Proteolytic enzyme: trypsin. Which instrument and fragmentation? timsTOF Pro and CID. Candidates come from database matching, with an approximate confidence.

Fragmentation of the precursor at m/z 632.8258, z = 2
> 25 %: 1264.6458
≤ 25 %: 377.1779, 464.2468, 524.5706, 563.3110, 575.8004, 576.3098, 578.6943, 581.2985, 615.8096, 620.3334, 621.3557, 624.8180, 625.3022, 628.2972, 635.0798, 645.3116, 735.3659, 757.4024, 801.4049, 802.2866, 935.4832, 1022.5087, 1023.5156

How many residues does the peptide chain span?
It has 12 residues.

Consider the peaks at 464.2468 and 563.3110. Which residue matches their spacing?
Taking the difference yields 99.0642, in agreement with valine (V), residue mass 99.0684.

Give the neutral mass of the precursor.
With 1.00728 as the proton mass, (m/z − 1.00728) × 2 = 1263.637 Da.

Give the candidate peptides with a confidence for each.
NKSSIDGVPYGK (confidence 99%)

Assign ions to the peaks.
464.2468 (y4); 563.3110 (y5); 620.3334 (y6); 735.3659 (y7); 935.4832 (y9); 1022.5087 (y10); 575.8004 (y11(2+)); 645.3116 (b6); 801.4049 (b8); 628.2972 (b6-17); 1264.6458 (precursor); 1023.5156 (y10+i)